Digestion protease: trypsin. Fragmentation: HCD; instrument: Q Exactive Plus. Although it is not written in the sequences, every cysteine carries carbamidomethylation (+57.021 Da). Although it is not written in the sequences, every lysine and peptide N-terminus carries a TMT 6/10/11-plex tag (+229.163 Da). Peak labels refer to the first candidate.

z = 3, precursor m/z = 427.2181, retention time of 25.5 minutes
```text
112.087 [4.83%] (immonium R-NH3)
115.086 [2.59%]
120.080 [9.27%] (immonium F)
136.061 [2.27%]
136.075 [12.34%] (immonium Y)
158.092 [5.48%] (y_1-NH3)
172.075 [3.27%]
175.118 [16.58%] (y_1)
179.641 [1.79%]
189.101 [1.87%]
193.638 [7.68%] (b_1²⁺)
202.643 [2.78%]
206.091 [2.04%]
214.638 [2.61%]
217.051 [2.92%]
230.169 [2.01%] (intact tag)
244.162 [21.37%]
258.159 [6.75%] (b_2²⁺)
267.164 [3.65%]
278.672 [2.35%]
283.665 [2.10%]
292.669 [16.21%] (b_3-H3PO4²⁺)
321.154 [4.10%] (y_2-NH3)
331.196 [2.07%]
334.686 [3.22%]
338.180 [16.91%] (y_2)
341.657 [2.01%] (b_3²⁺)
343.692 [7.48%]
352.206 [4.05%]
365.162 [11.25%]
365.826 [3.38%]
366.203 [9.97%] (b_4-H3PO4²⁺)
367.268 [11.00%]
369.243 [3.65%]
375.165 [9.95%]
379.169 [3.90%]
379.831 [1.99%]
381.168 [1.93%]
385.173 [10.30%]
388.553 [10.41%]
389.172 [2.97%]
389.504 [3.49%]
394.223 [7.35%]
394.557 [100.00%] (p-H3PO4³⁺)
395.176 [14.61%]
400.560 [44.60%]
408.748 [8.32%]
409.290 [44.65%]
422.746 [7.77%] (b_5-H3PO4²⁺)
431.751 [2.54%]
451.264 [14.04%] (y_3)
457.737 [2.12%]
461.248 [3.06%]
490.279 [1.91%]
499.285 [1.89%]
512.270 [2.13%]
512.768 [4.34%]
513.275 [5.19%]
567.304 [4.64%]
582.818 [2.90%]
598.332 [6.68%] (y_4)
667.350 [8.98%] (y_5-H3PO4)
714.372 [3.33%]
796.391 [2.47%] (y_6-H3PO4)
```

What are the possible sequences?
RES(ph)FLYR
Confidence in the match: confident, 99%

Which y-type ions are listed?
y1, y2, y3 and y4.

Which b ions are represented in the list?
b1, b2 and b3.

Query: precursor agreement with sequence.
The calculated m/z is 427.2181, so the error is 0.0 ppm.